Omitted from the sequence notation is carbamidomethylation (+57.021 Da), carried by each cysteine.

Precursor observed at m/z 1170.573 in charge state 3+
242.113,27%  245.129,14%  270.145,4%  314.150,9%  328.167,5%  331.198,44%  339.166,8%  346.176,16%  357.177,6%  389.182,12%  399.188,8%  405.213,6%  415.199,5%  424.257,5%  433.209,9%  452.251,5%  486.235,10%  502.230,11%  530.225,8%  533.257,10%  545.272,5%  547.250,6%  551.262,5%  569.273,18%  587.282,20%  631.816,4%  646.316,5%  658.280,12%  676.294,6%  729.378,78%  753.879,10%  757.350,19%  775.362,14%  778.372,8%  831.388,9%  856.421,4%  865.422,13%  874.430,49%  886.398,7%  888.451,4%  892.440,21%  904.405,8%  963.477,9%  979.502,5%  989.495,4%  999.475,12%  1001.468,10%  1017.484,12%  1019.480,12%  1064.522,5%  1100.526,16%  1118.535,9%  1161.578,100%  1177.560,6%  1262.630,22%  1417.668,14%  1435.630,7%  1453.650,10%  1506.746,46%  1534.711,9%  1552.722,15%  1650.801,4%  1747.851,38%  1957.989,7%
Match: ETGPYQVELTYDGVPIPGSPFTPTAYPVSDPSK, 99%
Monoisotopic mass: 3508.6926 Da; Bonds covered: 18 of 32; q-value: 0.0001; From protein: Filamin A (flna, A0A671TIY6); Protein positions: 1070-1102; Organism: Sparus aurata
Labelled peaks:
| m/z | ion |
|---|---|
| 331.198 | y3 |
| 533.257 | y5 |
| 729.378 | y7 |
| 892.440 | y8 |
| 963.477 | y9 |
| 1064.522 | y10 |
| 1161.578 | y11 |
| 1262.630 | y12 |
| 631.816 | y12++ |
| 1506.746 | y14 |
| 753.879 | y14++ |
| 1650.801 | y16 |
| 1747.851 | y17 |
| 874.430 | y17++ |
| 1957.989 | y19 |
| 979.502 | y19++ |
| 676.294 | b6 |
| 775.362 | b7 |
| 904.405 | b8 |
| 1017.484 | b9 |
| 1118.535 | b10 |
| 1453.650 | b13 |
| 1552.722 | b14 |
| 865.422 | y17-H2O++ |
| 530.225 | b5-H2O |
| 658.280 | b6-H2O |
| 757.350 | b7-H2O |
| 886.398 | b8-H2O |
| 999.475 | b9-H2O |
| 1100.526 | b10-H2O |
| 1435.630 | b13-H2O |
| 1534.711 | b14-H2O |
| 989.495 | a9 |
| 242.113 | internal-PGS |
| 245.129 | internal-PF |
| 270.145 | internal-PTA |
| 328.167 | internal-PFT-H2O |
| 339.166 | internal-PGSP |
| 346.176 | internal-PFT |
| 357.177 | internal-QVE |
| 389.182 | internal-PYQ |
| 399.188 | internal-PVSD |
| 433.209 | internal-SPFT |
| 452.251 | internal-PIPGS |
| 486.235 | internal-PGSPF |
| 587.282 | internal-PGSPFT |

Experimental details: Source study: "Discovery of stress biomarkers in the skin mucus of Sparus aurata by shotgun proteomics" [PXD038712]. The sample was prepared from Sparus aurata. Experimental condition: material: skin mucus; treatment: hypoxia. The digest was prepared with trypsin. Note that the instrument was Q Exactive.